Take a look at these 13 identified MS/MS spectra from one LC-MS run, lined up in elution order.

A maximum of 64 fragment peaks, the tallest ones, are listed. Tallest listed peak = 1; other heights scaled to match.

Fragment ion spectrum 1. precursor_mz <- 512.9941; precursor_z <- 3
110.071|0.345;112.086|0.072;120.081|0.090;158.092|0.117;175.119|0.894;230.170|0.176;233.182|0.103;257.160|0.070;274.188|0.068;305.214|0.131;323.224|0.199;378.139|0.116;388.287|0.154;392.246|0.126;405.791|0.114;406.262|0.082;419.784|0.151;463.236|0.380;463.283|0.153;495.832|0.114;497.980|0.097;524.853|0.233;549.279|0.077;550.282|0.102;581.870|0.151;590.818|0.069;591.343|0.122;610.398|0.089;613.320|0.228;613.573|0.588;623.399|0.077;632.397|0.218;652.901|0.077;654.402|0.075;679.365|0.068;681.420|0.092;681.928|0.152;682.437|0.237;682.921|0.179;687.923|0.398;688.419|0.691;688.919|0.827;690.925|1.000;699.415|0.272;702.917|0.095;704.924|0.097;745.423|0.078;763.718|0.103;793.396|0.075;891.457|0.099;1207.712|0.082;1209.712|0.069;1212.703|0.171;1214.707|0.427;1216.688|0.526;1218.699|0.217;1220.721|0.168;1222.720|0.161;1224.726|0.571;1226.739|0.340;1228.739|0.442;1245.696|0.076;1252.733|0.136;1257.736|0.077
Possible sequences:
1. [TMTpro]-TK[TMTpro]PLNTVR (confidence 99%)
Matched intensity: 20%; Observed mass: 1535.960 Da
Assignments: 175.119: y1, 699.415: y6, 524.853: b4²⁺, 632.397: b6²⁺, 681.928: b7²⁺, 581.870: b5²⁺, 419.784: b2²⁺, 305.214: whole tag, 158.092: y1-NH3, 406.262: b1, 623.399: b6-H2O²⁺, 112.086: imm(R-NH3), 257.160: y2-NH3, 274.188: y2

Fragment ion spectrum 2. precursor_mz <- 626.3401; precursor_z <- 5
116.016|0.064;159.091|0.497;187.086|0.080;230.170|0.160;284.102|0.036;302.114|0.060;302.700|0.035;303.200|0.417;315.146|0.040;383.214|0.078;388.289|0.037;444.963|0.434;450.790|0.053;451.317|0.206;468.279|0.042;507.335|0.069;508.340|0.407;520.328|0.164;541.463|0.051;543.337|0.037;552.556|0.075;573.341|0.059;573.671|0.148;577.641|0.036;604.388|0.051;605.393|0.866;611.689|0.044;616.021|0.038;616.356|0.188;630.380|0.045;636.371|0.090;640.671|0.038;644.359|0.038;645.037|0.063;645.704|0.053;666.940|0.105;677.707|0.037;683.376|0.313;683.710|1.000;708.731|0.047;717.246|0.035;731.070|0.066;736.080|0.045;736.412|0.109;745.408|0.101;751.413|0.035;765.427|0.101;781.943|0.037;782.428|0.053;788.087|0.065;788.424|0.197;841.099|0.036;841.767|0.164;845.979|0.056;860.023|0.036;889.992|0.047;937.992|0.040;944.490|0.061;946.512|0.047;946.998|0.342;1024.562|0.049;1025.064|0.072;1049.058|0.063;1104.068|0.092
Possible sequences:
1. [TMTpro]-YK[TMTpro]K[TMTpro]PEC[Carbamidomethyl]QSDWQC[Carbamidomethyl]PGK[TMTpro] (confidence 99%)
Matched intensity: 64%; Observed mass: 3126.664 Da
Assignments: 683.710: b9³⁺, 605.393: y3, 159.091: imm(W), 444.963: b3³⁺, 303.200: y3²⁺, 508.340: y2, 451.317: y1, 788.424: b11³⁺, 616.356: b7³⁺, 520.328: b5³⁺, 841.767: b12³⁺, 573.671: b6³⁺, 666.940: b3²⁺, 765.427: y4, 383.214: y4²⁺, 1025.064: b9²⁺, 302.114: int DW, 450.790: b2²⁺, 468.279: b1, 315.146: int WQ, 717.246: int PEC[Carbamidomethyl]QSD

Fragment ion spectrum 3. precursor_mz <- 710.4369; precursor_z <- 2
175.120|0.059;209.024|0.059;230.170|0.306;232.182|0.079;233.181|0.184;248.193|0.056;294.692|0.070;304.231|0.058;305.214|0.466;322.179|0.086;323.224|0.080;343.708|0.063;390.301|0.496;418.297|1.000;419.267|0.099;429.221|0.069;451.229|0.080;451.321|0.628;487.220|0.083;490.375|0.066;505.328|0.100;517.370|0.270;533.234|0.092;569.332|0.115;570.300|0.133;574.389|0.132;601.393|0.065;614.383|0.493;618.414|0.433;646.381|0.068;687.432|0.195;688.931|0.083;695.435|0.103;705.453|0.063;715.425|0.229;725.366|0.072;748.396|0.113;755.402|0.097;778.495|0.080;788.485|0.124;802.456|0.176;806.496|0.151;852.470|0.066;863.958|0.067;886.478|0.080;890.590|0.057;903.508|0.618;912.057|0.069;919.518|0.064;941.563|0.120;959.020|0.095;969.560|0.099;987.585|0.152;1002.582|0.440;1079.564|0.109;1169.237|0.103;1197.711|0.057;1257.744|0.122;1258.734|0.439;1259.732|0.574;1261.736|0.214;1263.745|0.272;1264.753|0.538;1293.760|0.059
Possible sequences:
1. [TMTpro]-IVTSTYK[TMTpro] (confidence 99%)
Matched intensity: 52%; Observed mass: 1418.859 Da
Assignments: 418.297: b1, 451.321: y1, 903.508: y5, 390.301: a1, 614.383: y2, 305.214: whole tag, 1002.582: y6, 618.414: b3, 517.370: b2, 715.425: y3, 687.432: b4-H2O, 802.456: y4, 806.496: b5, 788.485: b5-H2O, 941.563: a6, 969.560: b6, 778.495: a5, 886.478: y5-NH3, 705.453: b4

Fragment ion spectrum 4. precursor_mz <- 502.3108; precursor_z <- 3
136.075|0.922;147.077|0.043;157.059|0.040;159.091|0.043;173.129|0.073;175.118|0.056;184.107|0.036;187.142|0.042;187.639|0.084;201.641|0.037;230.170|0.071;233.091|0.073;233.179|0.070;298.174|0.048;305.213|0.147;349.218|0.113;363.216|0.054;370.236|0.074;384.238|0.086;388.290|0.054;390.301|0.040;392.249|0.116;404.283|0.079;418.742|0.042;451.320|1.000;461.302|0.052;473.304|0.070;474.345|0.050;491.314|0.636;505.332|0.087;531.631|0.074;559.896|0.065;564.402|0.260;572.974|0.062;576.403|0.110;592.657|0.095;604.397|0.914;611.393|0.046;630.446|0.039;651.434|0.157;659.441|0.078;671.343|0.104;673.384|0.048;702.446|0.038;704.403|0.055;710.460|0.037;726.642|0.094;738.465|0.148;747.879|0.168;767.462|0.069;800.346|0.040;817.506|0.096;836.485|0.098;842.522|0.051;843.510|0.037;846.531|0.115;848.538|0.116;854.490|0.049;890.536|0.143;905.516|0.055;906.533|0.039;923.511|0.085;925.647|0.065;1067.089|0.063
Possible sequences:
1. [TMTpro]-SVIYSSLK[TMTpro] (confidence 99%)
Matched intensity: 59%; Observed mass: 1503.911 Da
Assignments: 451.320: y1, 136.075: imm(Y), 604.397: b3, 491.314: b2, 564.402: y2, 651.434: y3, 738.465: y4, 305.213: whole tag, 392.249: b1, 576.403: a3, 836.485: b5-H2O, 923.511: b6-H2O, 473.304: b2-H2O, 767.462: b4, 854.490: b5

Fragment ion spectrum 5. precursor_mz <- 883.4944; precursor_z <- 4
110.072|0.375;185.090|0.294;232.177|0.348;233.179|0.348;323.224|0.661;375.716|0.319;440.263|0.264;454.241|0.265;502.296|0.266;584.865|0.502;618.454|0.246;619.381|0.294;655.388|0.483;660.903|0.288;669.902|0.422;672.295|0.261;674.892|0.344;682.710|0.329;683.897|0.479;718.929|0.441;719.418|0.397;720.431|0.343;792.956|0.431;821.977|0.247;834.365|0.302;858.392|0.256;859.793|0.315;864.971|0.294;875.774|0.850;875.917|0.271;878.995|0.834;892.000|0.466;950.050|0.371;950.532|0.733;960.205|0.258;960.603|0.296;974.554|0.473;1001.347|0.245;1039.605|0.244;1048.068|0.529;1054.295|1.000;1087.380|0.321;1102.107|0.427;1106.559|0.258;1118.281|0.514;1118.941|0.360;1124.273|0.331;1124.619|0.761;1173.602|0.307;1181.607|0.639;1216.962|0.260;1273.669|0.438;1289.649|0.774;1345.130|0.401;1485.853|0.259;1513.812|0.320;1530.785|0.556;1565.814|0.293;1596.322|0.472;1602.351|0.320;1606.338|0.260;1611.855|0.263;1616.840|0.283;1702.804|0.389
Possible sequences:
1. [TMTpro]-K[TMTpro]LYHSEAFTVNFGDTEEAK[TMTpro]K[TMTpro] (confidence 90%)
Matched intensity: 17%; Observed mass: 3529.948 Da
Assignments: 878.995: p-H2O⁴⁺, 683.897: b6²⁺, 792.956: b8²⁺, 719.418: b7²⁺, 110.072: imm(H), 950.050: b11²⁺, 674.892: b6-H2O²⁺, 682.710: b12³⁺, 619.381: b5²⁺, 864.971: y10-H2O²⁺, 1485.853: y8

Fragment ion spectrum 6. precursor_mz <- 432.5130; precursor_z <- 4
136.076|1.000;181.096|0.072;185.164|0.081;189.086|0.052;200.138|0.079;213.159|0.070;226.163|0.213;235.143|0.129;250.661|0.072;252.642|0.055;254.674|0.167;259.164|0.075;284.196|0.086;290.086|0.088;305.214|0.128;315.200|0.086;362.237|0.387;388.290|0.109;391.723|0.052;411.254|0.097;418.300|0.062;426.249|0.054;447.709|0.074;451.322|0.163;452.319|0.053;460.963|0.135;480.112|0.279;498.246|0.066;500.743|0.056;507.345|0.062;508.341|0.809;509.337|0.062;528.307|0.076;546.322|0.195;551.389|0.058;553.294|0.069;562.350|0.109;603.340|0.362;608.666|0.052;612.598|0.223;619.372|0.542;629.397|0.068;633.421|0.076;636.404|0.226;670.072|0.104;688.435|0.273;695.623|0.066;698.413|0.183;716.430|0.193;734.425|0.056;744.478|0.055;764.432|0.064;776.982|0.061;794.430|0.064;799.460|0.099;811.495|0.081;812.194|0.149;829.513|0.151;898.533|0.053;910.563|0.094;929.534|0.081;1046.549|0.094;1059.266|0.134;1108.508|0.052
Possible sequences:
1. [TMTpro]-GPSGLLVYQGK[TMTpro] (confidence 99%)
Matched intensity: 62%; Observed mass: 1726.023 Da
Assignments: 136.076: imm(Y), 508.341: y2, 619.372: y3-NH3, 362.237: b1, 603.340: b4, 688.435: a5, 636.404: y3, 226.163: y1²⁺, 546.322: b3, 716.430: b5, 698.413: b5-H2O, 254.674: y2²⁺, 451.322: y1, 829.513: b6, 305.214: whole tag, 799.460: y4, 910.563: b7-H2O, 284.196: int GLL, 185.164: int LV-CO, 811.495: b6-H2O, 528.307: b3-H2O, 213.159: int LV, 898.533: y5, 391.723: y4-NH3²⁺

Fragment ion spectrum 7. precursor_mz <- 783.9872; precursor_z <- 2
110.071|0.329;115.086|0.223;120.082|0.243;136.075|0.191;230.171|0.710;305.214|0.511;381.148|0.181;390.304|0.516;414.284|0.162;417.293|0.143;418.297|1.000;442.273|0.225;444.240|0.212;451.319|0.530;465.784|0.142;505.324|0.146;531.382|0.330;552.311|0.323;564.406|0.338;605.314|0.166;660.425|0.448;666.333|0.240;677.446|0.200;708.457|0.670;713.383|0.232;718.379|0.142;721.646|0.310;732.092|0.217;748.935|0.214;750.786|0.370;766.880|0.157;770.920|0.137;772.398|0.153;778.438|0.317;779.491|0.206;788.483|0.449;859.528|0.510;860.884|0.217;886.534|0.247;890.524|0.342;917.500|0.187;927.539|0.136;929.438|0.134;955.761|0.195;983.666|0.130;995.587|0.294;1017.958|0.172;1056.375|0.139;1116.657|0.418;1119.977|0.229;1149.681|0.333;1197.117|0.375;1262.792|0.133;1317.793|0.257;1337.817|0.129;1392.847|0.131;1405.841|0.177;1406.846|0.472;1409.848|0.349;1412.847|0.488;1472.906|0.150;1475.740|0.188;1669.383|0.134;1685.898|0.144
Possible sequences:
1. [TMTpro]-LLEQAGSLK[TMTpro] (confidence 99%)
Matched intensity: 37%; Observed mass: 1565.960 Da
Assignments: 418.297: b1, 708.457: y4, 451.319: y1, 390.304: a1, 305.214: whole tag, 859.528: b5, 788.483: b4, 660.425: b3, 1116.657: b8, 890.524: y6-NH3, 564.406: y2, 1149.681: y8, 531.382: b2, 779.491: y5

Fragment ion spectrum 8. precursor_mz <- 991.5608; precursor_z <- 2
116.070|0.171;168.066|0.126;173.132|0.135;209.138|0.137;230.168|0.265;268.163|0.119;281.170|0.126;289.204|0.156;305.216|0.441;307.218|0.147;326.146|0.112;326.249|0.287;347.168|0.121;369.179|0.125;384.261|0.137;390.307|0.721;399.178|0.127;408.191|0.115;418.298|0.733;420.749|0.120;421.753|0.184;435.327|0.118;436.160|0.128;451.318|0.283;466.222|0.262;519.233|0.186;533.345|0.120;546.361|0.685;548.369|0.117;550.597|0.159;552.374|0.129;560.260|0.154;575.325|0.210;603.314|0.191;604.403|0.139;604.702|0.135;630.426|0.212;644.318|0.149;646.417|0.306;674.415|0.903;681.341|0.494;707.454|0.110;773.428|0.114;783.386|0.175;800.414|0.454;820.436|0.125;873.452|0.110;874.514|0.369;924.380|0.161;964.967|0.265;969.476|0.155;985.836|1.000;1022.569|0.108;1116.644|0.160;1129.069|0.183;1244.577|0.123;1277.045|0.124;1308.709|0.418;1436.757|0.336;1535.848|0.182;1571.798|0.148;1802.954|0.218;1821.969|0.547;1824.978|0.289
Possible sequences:
1. [TMTpro]-LQQPAVLQPLASC[Carbamidomethyl]PR (confidence 90%)
Matched intensity: 34%; Observed mass: 1981.107 Da
Assignments: 674.415: b3, 418.298: b1, 390.307: a1, 546.361: b2, 800.414: y7, 305.216: whole tag, 1308.709: y12, 1436.757: y13, 646.417: a3, 519.233: y4, 783.386: y7-NH3

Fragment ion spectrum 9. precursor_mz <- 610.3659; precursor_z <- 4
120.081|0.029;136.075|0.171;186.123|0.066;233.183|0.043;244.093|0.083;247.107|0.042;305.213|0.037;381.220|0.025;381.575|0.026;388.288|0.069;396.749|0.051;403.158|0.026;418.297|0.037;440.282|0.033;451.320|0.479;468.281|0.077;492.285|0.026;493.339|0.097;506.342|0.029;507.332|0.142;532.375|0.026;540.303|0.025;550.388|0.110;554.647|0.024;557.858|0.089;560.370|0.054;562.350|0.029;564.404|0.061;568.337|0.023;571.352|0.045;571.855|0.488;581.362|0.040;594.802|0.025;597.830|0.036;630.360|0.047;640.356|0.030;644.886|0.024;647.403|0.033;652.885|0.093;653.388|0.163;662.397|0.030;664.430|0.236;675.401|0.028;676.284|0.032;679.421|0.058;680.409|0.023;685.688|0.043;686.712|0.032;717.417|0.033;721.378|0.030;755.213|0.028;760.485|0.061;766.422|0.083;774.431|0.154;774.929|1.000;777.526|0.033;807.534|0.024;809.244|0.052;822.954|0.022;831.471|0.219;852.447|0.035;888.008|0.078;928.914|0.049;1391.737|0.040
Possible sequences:
1. [TMTpro]-YLK[TMTpro]EYQDLLNVK[TMTpro] (confidence 99%)
Matched intensity: 67%; Observed mass: 2437.434 Da
Assignments: 774.929: b7²⁺, 571.855: b4²⁺, 451.320: y1, 664.430: y3, 831.471: b8²⁺, 136.075: imm(Y), 653.388: b5²⁺, 507.332: b3²⁺, 550.388: y2, 766.422: b7-NH3²⁺, 244.093: int QD, 888.008: b9²⁺, 468.281: b1, 760.485: y4-NH3, 581.362: b2, 305.213: whole tag, 440.282: a1, 717.417: b6²⁺, 647.403: y3-NH3, 640.356: y8-NH3²⁺, 562.350: int K[TMTpro]E, 532.375: y2-H2O, 822.954: b8-NH3²⁺

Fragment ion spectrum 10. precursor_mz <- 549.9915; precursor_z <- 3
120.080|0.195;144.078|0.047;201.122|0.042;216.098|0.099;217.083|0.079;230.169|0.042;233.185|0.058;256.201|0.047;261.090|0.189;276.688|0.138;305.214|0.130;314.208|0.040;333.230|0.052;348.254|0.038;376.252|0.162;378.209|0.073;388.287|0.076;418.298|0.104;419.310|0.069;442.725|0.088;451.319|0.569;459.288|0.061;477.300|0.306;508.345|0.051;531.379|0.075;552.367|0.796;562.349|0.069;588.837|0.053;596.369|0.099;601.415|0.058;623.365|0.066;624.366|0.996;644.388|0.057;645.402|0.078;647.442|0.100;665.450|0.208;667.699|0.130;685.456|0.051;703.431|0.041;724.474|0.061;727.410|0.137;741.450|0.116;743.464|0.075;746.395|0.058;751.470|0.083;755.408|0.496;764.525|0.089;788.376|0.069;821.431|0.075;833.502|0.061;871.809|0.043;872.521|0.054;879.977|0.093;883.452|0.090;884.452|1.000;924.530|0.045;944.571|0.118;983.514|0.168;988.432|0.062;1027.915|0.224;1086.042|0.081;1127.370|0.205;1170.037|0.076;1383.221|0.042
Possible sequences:
1. [TMTpro]-ATFMEVLTK[TMTpro] (confidence 99%)
Matched intensity: 65%; Observed mass: 1646.953 Da
Assignments: 884.452: b5, 624.366: b3, 552.367: y2, 451.319: y1, 755.408: b4, 477.300: b2, 665.450: y3, 120.080: imm(F), 261.090: int ME, 983.514: b6, 376.252: b1, 276.688: y2²⁺, 727.410: a4, 305.214: whole tag, 647.442: y3-H2O, 596.369: a3, 764.525: y4, 459.288: b2-H2O, 333.230: y3²⁺, 314.208: int VLT, 348.254: a1

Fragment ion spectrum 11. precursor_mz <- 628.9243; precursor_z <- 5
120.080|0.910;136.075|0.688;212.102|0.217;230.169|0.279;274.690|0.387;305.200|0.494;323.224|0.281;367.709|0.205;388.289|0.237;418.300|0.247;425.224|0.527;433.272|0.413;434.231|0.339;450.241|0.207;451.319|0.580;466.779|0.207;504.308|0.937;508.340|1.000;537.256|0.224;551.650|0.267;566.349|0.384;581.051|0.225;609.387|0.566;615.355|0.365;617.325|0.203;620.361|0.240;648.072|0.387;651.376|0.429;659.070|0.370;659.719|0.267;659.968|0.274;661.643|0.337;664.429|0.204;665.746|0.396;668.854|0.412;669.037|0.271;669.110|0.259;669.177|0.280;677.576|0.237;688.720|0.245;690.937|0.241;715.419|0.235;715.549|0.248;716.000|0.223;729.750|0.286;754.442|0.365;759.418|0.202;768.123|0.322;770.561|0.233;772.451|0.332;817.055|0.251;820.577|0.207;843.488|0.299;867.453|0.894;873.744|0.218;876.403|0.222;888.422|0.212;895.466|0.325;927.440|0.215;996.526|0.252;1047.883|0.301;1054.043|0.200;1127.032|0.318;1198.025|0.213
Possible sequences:
1. [TMTpro]-QAFTDVATGSLGQGLGAAC[Carbamidomethyl]GMAYTGK[TMTpro] (confidence 90%)
Matched intensity: 36%; Observed mass: 3139.585 Da
Assignments: 508.340: y2, 504.308: b2, 120.080: imm(F), 867.453: b5, 136.075: imm(Y), 451.319: y1, 609.387: y3, 305.200: y3²⁺, 651.376: b3, 433.272: b1, 754.442: y4-H2O, 772.451: y4, 843.488: y5

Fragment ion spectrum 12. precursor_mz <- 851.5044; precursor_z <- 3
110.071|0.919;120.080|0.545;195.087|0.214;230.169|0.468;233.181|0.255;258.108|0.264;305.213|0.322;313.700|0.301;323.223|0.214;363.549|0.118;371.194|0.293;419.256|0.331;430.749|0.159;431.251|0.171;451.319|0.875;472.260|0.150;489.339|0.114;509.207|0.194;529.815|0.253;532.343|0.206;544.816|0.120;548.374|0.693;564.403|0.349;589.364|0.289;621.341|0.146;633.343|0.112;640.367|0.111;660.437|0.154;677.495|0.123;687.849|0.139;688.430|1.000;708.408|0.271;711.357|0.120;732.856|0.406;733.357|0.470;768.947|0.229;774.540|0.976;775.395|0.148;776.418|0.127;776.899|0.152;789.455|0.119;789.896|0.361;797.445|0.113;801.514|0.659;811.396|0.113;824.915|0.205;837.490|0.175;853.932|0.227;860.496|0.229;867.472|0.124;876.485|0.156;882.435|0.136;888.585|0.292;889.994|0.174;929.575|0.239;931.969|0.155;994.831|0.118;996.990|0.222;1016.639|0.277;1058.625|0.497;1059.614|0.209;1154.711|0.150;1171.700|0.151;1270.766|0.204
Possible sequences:
1. [TMTpro]-NLGVIQELVEHGANPLLK[TMTpro] (confidence 99%)
Matched intensity: 51%; Observed mass: 2551.491 Da
Assignments: 688.430: b4, 774.540: y4, 110.071: imm(H), 451.319: y1, 801.514: b5, 1058.625: b7, 564.403: y2, 419.256: b1, 305.213: whole tag, 371.194: int IQE, 888.585: y5, 589.364: b3, 1016.639: y7, 258.108: int QE, 929.575: b6, 768.947: b11²⁺, 195.087: int HG, 532.343: b2, 1270.766: b9, 889.994: b14²⁺, 660.437: a4, 1171.700: b8, 677.495: y3, 797.445: b12²⁺

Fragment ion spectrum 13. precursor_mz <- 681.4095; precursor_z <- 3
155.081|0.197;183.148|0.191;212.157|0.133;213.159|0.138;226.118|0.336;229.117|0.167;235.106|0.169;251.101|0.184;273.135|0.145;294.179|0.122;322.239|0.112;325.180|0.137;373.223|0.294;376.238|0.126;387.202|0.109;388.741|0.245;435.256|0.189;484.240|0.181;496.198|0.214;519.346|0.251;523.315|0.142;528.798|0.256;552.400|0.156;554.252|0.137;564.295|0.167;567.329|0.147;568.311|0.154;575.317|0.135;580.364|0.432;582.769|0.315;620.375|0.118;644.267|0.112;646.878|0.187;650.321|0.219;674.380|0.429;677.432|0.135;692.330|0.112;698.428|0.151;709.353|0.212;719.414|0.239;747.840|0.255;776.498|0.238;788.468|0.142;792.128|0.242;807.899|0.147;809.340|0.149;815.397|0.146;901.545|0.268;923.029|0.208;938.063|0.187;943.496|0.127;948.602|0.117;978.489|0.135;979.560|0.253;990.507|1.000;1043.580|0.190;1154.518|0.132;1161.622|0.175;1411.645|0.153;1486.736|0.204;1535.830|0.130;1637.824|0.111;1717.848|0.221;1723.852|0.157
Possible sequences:
1. [TMTpro]-ITEGVPQLLIVLTADR (confidence 90%)
Matched intensity: 9%; Observed mass: 2041.207 Da
Assignments: 674.380: y6, 901.545: b6, 519.346: b2, 575.317: y5

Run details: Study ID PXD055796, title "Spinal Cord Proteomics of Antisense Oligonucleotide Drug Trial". The sample analysed here came from Homo sapiens. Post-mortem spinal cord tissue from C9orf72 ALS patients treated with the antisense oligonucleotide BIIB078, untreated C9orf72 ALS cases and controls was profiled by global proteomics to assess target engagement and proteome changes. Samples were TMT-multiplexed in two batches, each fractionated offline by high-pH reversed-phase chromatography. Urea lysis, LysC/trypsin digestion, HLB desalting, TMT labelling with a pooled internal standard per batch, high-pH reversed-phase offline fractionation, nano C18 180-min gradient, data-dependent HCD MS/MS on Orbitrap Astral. Protein digestion was performed with trypsin. The instrument in this experiment was Orbitrap Astral; ions were fragmented by HCD.